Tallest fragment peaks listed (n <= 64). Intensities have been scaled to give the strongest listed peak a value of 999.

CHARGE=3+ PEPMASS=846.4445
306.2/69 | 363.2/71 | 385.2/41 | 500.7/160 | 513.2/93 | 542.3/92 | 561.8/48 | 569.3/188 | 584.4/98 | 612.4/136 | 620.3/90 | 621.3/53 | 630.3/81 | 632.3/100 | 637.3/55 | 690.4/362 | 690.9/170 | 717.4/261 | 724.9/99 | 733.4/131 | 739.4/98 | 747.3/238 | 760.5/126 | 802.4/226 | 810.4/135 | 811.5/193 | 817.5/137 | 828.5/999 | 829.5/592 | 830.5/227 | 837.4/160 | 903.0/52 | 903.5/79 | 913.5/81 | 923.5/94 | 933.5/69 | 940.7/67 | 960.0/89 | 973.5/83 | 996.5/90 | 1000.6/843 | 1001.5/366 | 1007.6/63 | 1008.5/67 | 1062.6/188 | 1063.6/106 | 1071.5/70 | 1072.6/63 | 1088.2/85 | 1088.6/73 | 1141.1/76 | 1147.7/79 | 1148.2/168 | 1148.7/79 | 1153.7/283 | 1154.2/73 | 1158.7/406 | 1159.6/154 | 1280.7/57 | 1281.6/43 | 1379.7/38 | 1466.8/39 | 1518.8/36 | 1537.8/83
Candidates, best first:
#1 AADPDVSLQVVANVSAPVALWAMGR	probable
PTMs: none; Precursor error: +0.3 ppm; Matched intensity: 41%; Bond coverage: 11 of 24; Neutral mass: 2536.312 Da; Stretches of unproven order: A1-V6, S7-V10, V11-N13, V18-A19, W21-A22, G24-R25
Fragment annotation:
363.2  y3
500.7  y9^2
569.3  b6
620.3  y5
690.4  b14^2
724.9  b15-H2O^2
733.4  y6
760.5  b16-H2O^2
903.0  b19^2
903.5  y8
960.0  b20^2
996.5  b10
1000.6  y9
1001.5  y9 13C
1071.5  y10
1088.2  b22^2
1153.7  b23^2
1158.7  y11
1159.6  y11 13C
1280.7  b13
1281.6  b13 13C
1379.7  b14
1466.8  b15
1537.8  b16

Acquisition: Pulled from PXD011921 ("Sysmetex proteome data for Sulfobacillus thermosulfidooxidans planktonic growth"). Sample details: organism: Sulfobacillus thermosulfidooxidans; strain: DSM 9293; genome: GCF_900176145.1; material: planktonic cells. The protein sample was treated with trypsin for digestion. The instrument used was LTQ Orbitrap Elite. Low-resolution MS/MS; allow 0.5 m/z on fragment masses.